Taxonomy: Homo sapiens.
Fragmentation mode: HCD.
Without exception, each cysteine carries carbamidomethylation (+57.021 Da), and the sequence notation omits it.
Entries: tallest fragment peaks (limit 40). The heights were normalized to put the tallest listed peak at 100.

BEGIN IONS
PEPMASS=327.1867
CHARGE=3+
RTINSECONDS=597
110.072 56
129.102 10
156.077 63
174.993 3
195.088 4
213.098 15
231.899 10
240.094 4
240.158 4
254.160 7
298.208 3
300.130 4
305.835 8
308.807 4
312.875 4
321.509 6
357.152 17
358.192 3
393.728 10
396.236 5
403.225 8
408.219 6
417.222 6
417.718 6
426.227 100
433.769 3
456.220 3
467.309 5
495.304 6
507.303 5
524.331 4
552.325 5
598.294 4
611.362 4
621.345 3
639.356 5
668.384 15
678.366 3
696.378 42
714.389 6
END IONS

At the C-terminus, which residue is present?
Histidine, i.e. H.

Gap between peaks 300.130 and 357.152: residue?
The spacing comes out at 57.022. That corresponds to glycine (G), residue mass 57.021.

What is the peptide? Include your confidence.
{"KPRAAVGSGH": 0.99}

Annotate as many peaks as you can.
mz,ion
110.07,imm H
156.08,y_1
195.09,y_2-18
213.10,y_2
254.16,PR internal
300.13,y_3
321.51,precursor-17^3+
357.15,y_4
396.24,PRAA internal
417.22,y_9-18^2+
417.72,y_9-17^2+
426.23,y_9^2+
456.22,y_5
495.30,PRAAV internal
507.30,b_5-17
524.33,b_5
552.33,PRAAVG internal
598.29,y_7